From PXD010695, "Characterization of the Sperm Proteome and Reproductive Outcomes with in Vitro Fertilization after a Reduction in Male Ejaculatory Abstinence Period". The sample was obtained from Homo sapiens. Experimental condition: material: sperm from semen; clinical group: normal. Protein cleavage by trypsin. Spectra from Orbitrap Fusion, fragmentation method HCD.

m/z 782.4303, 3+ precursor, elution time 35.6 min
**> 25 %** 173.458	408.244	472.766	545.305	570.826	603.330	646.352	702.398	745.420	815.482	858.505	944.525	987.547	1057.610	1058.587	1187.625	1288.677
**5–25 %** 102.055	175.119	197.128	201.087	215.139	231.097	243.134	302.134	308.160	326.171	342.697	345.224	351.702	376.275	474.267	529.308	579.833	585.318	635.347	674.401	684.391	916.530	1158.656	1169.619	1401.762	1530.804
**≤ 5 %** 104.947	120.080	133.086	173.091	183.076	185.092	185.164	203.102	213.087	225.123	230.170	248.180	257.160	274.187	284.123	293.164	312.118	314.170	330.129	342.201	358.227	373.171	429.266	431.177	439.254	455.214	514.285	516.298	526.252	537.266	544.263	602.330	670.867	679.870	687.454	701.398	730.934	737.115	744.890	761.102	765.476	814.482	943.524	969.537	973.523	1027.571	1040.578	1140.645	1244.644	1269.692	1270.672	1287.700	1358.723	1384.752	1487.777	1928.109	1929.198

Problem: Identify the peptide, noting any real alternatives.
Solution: [+229.1629]-GAASSVLELTEAELVTAEAVR 99%

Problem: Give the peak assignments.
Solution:
102.055: immonium E
173.091: internal TA
175.119: y1
183.076: internal EA-H2O
197.128: internal LT-H2O
201.087: internal EA
203.102: internal TE-CO
213.087: internal TE-H2O
215.139: internal LT
225.123: internal LE-H2O
230.170: tag ion
231.097: internal TE
243.134: internal LE
257.160: y2-NH3
274.187: y2
284.123: internal TEA-H2O
302.134: internal TEA
312.118: internal EAE-H2O
314.170: internal AEL
330.129: internal EAE
342.201: internal VLE
345.224: y3
358.227: b2
373.171: internal TAEA
429.266: b3
431.177: internal TEAE
474.267: y4
516.298: b4
545.305: y5
585.318: b5-H2O
603.330: b5
646.352: y6
674.401: a6
684.391: b6-H2O
702.398: b6
745.420: y7
815.482: b7
858.505: y8
916.530: a8
944.525: b8
969.537: y9-H2O
987.547: y9
1040.578: y10-H2O
1057.610: b9
1058.587: y10
1140.645: b10-H2O
1158.656: b10
1169.619: y11-H2O
1187.625: y11
1269.692: b11-H2O
1270.672: y12-H2O
1287.700: b11
1288.677: y12
1401.762: y13
1487.777: b13
1530.804: y14

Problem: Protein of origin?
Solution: Cytosolic 10-formyltetrahydrofolate dehydrogenase (ALDH1L1, O75891), residues 308 to 328.

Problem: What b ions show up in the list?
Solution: b2, b3, b4, b5, b6, b7, b8, b9, b10, b11 and b13.